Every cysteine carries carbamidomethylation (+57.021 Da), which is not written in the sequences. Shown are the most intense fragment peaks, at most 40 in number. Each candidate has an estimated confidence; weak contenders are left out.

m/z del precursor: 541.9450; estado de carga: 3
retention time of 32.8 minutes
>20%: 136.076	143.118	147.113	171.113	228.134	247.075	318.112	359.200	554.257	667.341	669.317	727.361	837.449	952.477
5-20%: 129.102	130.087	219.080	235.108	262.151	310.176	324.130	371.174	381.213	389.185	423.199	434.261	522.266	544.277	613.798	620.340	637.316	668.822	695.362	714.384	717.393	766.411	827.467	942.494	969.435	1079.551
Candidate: AVVQM[Oxidation]HDIGIYAYK
Confidence in the match: confident, 99%
Mods: oxidation on M5 | Elemental formula: C74H114N18O21S | Calculated monoisotopic mass: 1622.8127 Da | Matched intensity: 53% | Cleavages seen: 10 of 13 | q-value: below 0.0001 | Species: Cupriavidus necator | Neutral mass: 1622.813 Da
Ions assigned:
mz,ion
147.113,y(1) +K
310.176,y(2) +Y
381.213,y(3) +A
544.277,y(4) +Y
714.384,y(6) +GI
827.467,y(7) +I
942.494,y(8) +D
1079.551,y(9) +H
613.798,y(10)²⁺ +M[Oxidation]
727.361,y(12)²⁺ +VQ
171.113,b(2) +AV
129.102,y(1)-H2O
130.087,y(1)-NH3
668.822,y(11)-H2O²⁺
669.317,y(11)-NH3²⁺
695.362,y(12)-CH4SO²⁺
143.118,a(2)
228.134,int VQ
235.108,int YA
423.199,int HDIG
136.076,Imm-Y

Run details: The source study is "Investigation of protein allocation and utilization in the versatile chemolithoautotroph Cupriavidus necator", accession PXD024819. Sample organism: Cupriavidus necator H16. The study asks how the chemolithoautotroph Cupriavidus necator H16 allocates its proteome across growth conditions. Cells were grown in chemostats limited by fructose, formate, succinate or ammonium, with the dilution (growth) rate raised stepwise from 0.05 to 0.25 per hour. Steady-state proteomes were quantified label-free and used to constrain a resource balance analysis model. Experimental condition: strain: H16 (DSM 428); genome: GCA_000009285.2; material: whole cells; setting: chemostat steady state; medium: minimal medium, ammonium limitation (fructose carbon source); dilution rate: 0.20 per hour. Peptides were produced with trypsin as the protease. Fragmentation: HCD; instrument: Q Exactive HF.